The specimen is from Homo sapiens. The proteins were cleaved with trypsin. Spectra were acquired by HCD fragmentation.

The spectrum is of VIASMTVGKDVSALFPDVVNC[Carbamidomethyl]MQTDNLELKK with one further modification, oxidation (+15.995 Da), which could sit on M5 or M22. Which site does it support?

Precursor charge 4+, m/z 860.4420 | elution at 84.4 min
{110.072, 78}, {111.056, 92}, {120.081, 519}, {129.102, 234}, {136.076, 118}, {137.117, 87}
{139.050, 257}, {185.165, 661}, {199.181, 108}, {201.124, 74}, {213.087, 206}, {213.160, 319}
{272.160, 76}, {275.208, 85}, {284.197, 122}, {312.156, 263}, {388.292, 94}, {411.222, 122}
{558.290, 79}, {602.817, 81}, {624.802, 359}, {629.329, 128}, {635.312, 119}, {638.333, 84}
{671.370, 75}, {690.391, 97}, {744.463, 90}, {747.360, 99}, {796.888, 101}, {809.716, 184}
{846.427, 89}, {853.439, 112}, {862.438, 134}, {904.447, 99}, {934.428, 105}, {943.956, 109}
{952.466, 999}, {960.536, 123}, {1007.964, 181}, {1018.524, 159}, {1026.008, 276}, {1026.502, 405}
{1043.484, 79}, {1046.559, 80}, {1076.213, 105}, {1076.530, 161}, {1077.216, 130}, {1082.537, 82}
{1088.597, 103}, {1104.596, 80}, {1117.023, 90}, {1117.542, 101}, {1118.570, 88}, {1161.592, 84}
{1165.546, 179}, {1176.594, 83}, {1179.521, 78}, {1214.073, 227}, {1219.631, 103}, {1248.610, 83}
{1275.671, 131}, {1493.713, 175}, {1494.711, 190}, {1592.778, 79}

The residue carrying it is M5: VIASM[Oxidation]TVGKDVSALFPDVVNC[Carbamidomethyl]MQTDNLELKK. y(16)(2+) at 952.466, y(17)(2+) at 1026.008 and y(12) at 1493.713 will fit M5 but will not fit M22.

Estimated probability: 0.99
Fragment annotation:
120.08 imm(F)
129.10 y(1)-H2O
185.17 a(2)
201.12 int TV
213.09 int PD
213.16 b(2)
272.16 int IAS
275.21 y(2)
284.20 b(3)
312.16 int PDV
388.29 y(3)
411.22 int PDVV
602.82 b(12)(2+)
629.33 b(13)-H2O(2+)
635.31 y(16)(3+)
638.33 b(13)(2+)
744.46 y(6)
747.36 y(12)(2+)
796.89 y(13)(2+)
846.43 y(14)(2+)
943.96 y(16)-NH3(2+)
952.47 y(16)(2+)
960.54 y(8)
1018.52 b(10)
1026.01 y(17)(2+)
1026.50 y(17)(2+) 13C
1082.54 y(18)(2+)
1088.60 y(9)
1161.59 y(20)(2+)
1219.63 y(10)
1275.67 b(13)
1493.71 y(12)
1494.71 y(12) 13C
1592.78 y(13)